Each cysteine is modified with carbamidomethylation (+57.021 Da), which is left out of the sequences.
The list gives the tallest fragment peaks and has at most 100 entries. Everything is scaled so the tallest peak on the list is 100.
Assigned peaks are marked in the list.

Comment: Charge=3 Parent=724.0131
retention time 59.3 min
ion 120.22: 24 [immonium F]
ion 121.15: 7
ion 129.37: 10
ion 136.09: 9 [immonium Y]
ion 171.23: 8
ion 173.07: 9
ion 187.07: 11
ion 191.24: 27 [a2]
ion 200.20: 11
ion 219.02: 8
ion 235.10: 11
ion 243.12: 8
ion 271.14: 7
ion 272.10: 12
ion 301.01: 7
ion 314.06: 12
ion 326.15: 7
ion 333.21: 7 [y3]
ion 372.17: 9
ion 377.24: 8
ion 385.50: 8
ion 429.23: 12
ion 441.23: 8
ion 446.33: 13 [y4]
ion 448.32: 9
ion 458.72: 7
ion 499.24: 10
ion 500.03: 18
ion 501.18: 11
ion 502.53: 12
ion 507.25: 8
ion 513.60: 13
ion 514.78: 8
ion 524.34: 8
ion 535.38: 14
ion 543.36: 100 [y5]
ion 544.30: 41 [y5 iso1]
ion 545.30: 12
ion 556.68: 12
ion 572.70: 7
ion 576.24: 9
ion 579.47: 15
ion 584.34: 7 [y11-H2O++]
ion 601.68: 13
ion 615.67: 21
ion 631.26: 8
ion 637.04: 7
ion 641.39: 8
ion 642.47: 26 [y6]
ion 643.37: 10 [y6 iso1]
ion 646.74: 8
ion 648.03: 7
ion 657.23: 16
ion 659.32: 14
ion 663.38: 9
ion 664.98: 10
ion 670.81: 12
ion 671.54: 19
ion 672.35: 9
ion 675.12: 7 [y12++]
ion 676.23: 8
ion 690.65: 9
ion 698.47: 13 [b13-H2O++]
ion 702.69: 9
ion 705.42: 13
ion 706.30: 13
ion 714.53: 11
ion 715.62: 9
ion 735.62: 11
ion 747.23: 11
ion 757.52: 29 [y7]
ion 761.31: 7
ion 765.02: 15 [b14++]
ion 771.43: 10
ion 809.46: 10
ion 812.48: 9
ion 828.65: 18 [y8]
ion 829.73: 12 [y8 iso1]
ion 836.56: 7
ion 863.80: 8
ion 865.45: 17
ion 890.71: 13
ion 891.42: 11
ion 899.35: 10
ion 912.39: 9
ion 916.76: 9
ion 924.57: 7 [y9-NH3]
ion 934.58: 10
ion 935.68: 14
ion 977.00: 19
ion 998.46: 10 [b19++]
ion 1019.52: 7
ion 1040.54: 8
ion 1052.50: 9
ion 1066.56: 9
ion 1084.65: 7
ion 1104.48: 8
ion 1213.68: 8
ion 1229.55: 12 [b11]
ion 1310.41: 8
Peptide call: AFGNSGCKYDELADVPLSAR (almost certain, 99%)
Modified residues: only the fixed ones
Monoisotopic mass: 2169.0161 Da
Mass error: +0.6 ppm
Matched intensity: 32%
Bond coverage: 9 of 19
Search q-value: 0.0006

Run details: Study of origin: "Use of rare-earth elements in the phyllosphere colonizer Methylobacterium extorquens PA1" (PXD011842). Sampled organism(s): Methylorubrum extorquens PA1. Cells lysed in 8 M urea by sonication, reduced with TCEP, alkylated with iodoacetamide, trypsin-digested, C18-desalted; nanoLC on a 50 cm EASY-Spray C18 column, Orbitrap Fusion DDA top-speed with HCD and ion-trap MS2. Recorded for this sample: strain: PA1; material: bacterial cells. The sample was digested using trypsin. Fragmentation: HCD; instrument: Orbitrap Fusion. Fragment tolerance: 0.5 m/z.